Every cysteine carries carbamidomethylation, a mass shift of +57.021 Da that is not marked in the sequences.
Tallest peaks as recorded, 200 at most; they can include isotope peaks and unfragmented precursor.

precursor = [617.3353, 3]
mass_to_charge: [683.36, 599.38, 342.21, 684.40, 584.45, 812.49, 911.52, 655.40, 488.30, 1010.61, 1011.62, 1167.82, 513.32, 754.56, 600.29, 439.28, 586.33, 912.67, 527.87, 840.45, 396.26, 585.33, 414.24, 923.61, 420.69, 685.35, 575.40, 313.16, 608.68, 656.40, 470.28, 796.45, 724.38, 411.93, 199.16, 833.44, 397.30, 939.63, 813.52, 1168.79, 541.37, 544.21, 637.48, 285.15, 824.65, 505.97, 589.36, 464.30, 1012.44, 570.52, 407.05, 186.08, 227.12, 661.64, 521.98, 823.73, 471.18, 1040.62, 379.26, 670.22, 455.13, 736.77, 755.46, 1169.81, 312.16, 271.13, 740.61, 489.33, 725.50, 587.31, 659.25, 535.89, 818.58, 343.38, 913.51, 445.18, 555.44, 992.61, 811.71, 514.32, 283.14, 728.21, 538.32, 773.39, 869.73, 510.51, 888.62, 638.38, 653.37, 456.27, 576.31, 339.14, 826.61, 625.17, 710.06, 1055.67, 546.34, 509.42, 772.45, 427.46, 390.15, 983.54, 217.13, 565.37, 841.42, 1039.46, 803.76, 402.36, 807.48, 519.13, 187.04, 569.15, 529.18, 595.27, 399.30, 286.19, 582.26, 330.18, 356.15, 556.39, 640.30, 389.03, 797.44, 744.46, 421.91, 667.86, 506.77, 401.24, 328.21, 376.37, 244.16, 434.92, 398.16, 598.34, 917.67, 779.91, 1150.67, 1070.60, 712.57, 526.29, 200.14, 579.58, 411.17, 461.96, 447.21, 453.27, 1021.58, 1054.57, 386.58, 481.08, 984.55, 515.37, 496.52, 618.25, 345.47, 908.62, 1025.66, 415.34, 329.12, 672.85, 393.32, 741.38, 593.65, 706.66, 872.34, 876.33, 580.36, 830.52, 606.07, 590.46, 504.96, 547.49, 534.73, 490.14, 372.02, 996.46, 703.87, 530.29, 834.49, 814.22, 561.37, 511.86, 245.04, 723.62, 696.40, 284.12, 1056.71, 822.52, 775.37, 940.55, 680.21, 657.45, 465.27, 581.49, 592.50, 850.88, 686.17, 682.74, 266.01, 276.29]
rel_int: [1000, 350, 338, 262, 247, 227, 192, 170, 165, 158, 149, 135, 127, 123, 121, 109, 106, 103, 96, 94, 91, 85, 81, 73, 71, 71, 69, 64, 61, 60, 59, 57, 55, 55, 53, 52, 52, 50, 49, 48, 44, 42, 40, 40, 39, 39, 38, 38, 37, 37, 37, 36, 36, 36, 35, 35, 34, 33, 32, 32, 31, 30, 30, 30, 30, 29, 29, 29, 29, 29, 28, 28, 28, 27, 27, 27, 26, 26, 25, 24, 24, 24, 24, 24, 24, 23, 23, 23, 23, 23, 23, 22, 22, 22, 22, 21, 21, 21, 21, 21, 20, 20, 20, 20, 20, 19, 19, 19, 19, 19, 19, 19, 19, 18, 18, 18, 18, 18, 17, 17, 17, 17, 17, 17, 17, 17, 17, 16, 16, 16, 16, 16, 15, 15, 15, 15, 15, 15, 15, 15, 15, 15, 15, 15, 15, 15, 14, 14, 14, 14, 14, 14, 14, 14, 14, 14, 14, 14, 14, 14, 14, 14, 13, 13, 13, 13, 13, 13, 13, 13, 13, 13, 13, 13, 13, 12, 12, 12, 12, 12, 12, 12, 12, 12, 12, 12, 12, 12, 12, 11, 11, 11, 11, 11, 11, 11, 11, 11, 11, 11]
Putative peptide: GKPLPM(ox)TVVDLPFYTR (0.99)
Elemental formula: C86H136N20O23S
Calculated monoisotopic mass: 1848.9808 Da
Error: +1.8 ppm
Observed mass: 1848.984 Da
Peak labels:
mz,ion
186.08,b2
283.14,b3
342.21,y5²⁺
379.26,b4-NH3
396.26,b4
439.28,y3
470.28,b9²⁺
527.87,b10²⁺
584.45,b11²⁺
586.33,y4
587.31,y4 13C
683.36,y5
684.40,y5 13C
724.38,b7-NH3
725.50,b7-NH3 13C
796.45,y6
797.44,y6 13C
812.49,a8
840.45,b8
841.42,b8 13C
911.52,y7
912.67,y7 13C
939.63,b9
940.55,b9 13C
1010.61,y8
1167.82,b11
1168.79,b11 13C

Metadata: The origin of the sample is Cutibacterium granulosum DSM 20700. Enzymatic digestion was performed using trypsin. Tandem mass spectra were obtained on Orbitrap Fusion Lumos by means of CID fragmentation. Fragment tolerance: 0.5 m/z.